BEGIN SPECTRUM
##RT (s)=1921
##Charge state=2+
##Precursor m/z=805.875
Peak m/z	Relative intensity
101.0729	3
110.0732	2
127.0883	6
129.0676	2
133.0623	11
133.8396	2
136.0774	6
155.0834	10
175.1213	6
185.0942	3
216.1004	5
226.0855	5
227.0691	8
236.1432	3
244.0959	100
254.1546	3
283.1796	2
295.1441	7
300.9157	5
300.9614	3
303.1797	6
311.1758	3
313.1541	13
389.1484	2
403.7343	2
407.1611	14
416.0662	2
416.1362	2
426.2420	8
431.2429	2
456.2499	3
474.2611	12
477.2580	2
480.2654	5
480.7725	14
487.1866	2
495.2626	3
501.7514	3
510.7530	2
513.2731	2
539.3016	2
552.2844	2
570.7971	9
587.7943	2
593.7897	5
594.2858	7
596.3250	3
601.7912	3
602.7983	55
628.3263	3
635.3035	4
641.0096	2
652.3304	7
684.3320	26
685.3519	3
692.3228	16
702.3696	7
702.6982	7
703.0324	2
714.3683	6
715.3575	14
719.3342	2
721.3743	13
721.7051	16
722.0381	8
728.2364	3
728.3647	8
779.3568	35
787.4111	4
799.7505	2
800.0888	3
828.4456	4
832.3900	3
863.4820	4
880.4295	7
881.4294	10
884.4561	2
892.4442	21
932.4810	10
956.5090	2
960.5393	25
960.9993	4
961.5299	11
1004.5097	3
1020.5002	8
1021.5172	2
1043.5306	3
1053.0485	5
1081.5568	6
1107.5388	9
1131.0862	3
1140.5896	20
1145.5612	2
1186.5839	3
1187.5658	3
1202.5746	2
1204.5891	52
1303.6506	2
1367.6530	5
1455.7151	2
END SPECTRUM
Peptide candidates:
* DQYPSQLSGGM[+15.9949]QQR, probability 99%
PTMs: oxidation on M11; Molecular formula: C65H103N21O25S; Intensity explained: 64%; Cleavages seen: 11 of 13; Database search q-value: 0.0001; Observed mass: 1609.735 Da; Residues the ladder does not order: D1-Q2, G10-M11
Marked peaks: b2 (244.0959); y11 2+ (602.7983); y11 (1204.5891); y7 (779.3568); y12 2+ (684.3320); y8 (892.4442); y11-CH4SO (1140.5896); y6 (692.3228); y7-CH4SO (715.3575); b3 (407.1611); PSQ internal (313.1541); y10 (1107.5388); y11-CH4SO 2+ (570.7971); b2-NH3 (227.0691); PSQL internal (426.2420); y9 (1020.5002); y12-CH4SO 2+ (652.3304); PSQ-H2O internal (295.1441); y11-NH3 2+ (594.2858); y1 (175.1213); y2 (303.1797); imm. Y (136.0774); a2 (216.1004); y11-H2O 2+ (593.7897); y12 (1367.6530); b2-H2O (226.0855); y8-CH4SO (828.4456); y5 (635.3035); y6-CH4SO (628.3263); PS internal (185.0942); y10-CH4SO (1043.5306); b7 (832.3900); y9-H2O 2+ (501.7514); y11-H2O (1186.5839); imm. Q (101.0729); y11-NH3 (1187.5658); y12-CH4SO (1303.6506); PSQLS internal (513.2731); y9-CH4SO (956.5090); y3 (431.2429); b4-NH3 (487.1866); y9 2+ (510.7530); b3-H2O (389.1484)

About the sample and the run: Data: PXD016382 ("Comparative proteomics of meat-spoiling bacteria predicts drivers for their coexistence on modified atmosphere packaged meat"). Conditions of this sample: material: bacterial cells; medium: meat simulation medium; time: exponential growth phase. The proteins had been digested by trypsin. Run on Q Exactive HF-X, fragmented with HCD.